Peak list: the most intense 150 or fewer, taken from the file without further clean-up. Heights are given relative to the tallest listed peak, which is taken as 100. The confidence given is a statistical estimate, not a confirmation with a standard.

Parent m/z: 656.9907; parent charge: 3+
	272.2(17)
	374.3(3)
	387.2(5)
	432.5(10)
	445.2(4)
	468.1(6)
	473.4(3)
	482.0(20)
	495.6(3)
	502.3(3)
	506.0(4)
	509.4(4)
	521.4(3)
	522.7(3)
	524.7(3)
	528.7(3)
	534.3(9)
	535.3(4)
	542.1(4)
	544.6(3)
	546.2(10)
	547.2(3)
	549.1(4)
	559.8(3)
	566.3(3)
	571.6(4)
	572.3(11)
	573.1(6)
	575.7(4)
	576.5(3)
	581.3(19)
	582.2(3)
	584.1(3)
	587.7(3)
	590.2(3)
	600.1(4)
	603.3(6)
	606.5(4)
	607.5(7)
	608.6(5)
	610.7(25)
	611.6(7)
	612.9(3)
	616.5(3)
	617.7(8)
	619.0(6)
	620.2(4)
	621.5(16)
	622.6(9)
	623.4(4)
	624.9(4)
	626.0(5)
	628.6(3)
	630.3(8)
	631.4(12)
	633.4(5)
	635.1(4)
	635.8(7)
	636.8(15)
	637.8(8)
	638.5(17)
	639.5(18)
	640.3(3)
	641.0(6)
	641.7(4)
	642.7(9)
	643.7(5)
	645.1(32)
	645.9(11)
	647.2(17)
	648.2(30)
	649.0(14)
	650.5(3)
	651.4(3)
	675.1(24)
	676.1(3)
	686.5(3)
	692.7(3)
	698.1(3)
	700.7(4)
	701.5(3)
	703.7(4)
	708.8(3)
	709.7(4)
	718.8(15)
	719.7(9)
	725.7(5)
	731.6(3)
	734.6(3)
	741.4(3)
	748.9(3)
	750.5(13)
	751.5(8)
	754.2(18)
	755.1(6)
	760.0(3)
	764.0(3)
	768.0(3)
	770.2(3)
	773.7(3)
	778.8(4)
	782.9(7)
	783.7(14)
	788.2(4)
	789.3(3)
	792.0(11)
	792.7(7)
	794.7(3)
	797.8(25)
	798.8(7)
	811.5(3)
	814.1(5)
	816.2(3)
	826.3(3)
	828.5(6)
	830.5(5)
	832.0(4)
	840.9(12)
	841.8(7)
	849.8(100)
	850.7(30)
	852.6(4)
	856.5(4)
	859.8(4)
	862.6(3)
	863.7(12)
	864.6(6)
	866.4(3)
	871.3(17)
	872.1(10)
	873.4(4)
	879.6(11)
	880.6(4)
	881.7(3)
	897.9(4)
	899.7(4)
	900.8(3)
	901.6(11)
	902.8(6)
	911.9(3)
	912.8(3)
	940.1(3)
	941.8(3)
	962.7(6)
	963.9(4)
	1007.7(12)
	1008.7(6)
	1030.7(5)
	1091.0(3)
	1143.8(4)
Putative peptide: HHLIAQYVQEESFDPR
Estimated probability: 99%
Other candidates: none
Mods: none | Precursor mass error: +0.7 ppm | Explained intensity: 31% | Bonds covered: 9 of 15 | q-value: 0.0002 | Order taken from the database: H1-A5, Q6-Y7, P15-R16
Interpreted peaks: 849.8 b14 2+, 610.7 b10 2+, 675.1 b11 2+, 482.0 b8 2+, 272.2 y2, 621.5 y5, 718.8 b12 2+, 750.5 y6, 1007.7 y8, 863.7 b7, 879.6 y7, 572.3 b5, 546.2 b9 2+, 432.5 b7 2+, 534.3 y4, 751.5 y6 13C, 962.7 b8, 1008.7 y8 13C, 864.6 b7 13C, 387.2 y3, 963.9 b8 13C, 535.3 y4 13C, 880.6 y7 13C

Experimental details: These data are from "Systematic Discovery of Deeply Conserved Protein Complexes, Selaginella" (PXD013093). The sample was obtained from Selaginella moellendorffii. Proteins were proteolysed with trypsin. MS used: Orbitrap Fusion Lumos. The fragment scans are low resolution (about ±0.5 m/z).